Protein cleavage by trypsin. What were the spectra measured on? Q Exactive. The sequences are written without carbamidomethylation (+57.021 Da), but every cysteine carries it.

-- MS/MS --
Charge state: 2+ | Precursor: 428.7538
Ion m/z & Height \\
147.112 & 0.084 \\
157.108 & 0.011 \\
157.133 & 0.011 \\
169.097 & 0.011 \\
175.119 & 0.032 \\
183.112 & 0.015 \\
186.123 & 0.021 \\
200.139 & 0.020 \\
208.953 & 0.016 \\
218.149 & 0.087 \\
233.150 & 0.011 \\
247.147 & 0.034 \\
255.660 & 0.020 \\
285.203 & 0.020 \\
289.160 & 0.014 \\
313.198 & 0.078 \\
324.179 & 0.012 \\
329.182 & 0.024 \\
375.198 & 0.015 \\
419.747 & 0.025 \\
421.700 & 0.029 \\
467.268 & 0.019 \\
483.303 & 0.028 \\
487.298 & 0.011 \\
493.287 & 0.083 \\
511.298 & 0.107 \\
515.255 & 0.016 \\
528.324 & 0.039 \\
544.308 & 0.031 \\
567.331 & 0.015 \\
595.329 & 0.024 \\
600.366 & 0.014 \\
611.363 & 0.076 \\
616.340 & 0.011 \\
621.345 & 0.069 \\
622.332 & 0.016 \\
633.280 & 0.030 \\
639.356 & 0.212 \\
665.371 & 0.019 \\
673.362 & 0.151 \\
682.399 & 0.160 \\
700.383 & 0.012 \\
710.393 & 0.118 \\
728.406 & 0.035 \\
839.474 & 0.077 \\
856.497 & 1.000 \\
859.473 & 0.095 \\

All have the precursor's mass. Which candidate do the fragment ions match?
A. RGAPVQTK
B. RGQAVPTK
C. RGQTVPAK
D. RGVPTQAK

The peptide is RGVPTQAK (D).

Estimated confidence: 0.99
Peak identities: 856.497: parent+, 639.356: b6+, 682.399: a7+, 710.393: b7+, 511.298: b5+, 218.149: y2+, 147.112: y1+, 493.287: b5-H2O+, 313.198: b3+, 611.363: a6+, 621.345: b6-H2O+, 247.147: b5-H2O++, 544.308: y5+, 483.303: a5+, 419.747: parent-H2O++, 329.182: y3-NH3+, 285.203: a3+, 200.139: y2-H2O+, 622.332: b6-NH3+